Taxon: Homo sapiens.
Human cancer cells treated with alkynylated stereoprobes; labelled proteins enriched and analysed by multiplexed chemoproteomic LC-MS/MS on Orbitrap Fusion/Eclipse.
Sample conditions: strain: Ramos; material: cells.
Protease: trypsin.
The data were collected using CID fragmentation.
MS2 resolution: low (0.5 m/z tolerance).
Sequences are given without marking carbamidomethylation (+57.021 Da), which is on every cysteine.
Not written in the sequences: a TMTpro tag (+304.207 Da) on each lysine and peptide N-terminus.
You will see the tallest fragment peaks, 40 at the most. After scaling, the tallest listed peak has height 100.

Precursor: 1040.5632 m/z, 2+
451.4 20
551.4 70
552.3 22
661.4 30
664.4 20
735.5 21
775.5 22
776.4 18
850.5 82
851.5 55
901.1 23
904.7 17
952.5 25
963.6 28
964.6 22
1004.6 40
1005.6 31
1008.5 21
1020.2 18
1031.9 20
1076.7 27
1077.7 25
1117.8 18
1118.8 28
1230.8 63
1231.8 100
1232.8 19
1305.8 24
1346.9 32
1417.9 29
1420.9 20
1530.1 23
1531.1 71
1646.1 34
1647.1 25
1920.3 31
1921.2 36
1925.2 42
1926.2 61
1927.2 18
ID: MDLADLLTQNPELFR (confidence 99%)
Elemental formula: C86[13C]7H151N21[15N]2O28S
Mass error: +5.9 ppm
Bonds covered: 9 of 14
Source protein: Ubiquitin/ISG15-conjugating enzyme E2 L6 (UBE2L6, O14933)
Protein positions: 123-137
Taxon: Homo sapiens
Precursor neutral mass: 2079.112 Da
Residues the ladder does not order: M1-D2, T8-Q9, P11-E12, L13-R15
Ion assignments:
451.4 20 unassigned
551.4 70 b2
552.3 22 b2 13C
661.4 30 y5
664.4 20 b3
735.5 21 b4
775.5 22 y6
776.4 18 unassigned
850.5 82 b5
851.5 55 b5 13C
901.1 23 unassigned
904.7 17 unassigned
952.5 25 unassigned
963.6 28 b6
964.6 22 b6 13C
1004.6 40 y8
1005.6 31 y8 13C
1008.5 21 unassigned
1020.2 18 unassigned
1031.9 20 precursor-H2O^2+
1076.7 27 b7
1077.7 25 unassigned
1117.8 18 y9
1118.8 28 unassigned
1230.8 63 y10
1231.8 100 unassigned
1232.8 19 unassigned
1305.8 24 b9
1346.9 32 unassigned
1417.9 29 unassigned
1420.9 20 unassigned
1530.1 23 unassigned
1531.1 71 unassigned
1646.1 34 b12
1647.1 25 b12 13C
1920.3 31 unassigned
1921.2 36 unassigned
1925.2 42 unassigned
1926.2 61 unassigned
1927.2 18 unassigned